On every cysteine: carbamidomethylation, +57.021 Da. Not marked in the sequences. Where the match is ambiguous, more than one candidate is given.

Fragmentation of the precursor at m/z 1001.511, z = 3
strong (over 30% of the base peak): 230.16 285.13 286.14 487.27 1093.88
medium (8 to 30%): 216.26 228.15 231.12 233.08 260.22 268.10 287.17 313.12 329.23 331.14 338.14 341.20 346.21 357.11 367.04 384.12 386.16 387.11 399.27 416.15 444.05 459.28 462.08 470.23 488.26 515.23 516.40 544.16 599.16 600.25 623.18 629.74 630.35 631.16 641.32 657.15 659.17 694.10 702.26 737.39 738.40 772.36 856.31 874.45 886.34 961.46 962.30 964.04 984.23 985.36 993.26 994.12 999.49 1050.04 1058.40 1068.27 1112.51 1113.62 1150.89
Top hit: GGDMTAGDIAEHFNISKPSISHHLNILK (90%)
Modified residues: none | Elemental formula: C131H208N38O41S | Theoretical neutral mass: 3001.5080 Da | Bonds covered: 10 of 27 | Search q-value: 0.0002 | Protein match: Transcriptional repressor SdpR (sdpR, O32242) | Protein positions: 22-49 | Taxon: Bacillus subtilis | Observed mass: 3001.511 Da
Peak annotations:
b3	230.16
y2	260.22
b5-H2O	444.05
b5	462.08
y4-NH3	470.23
y4	487.27
y4 iso1	488.26
b6-H2O	515.23
y5	600.25
y12^2+	694.10
y6	737.39
y7	874.45
y8	961.46
y17^2+	993.26

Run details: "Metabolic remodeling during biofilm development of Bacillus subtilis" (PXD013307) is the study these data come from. Biological source: Bacillus subtilis subsp. subtilis NCIB 3610 = ATCC 6051 = DSM 10. Conditions of this sample: strain: NCIB 3610; material: pellicle biofilm cells; time: 32 h. The proteins had been digested by trypsin. Ion dissociation was performed by HCD. Fragment tolerance: 0.5 m/z.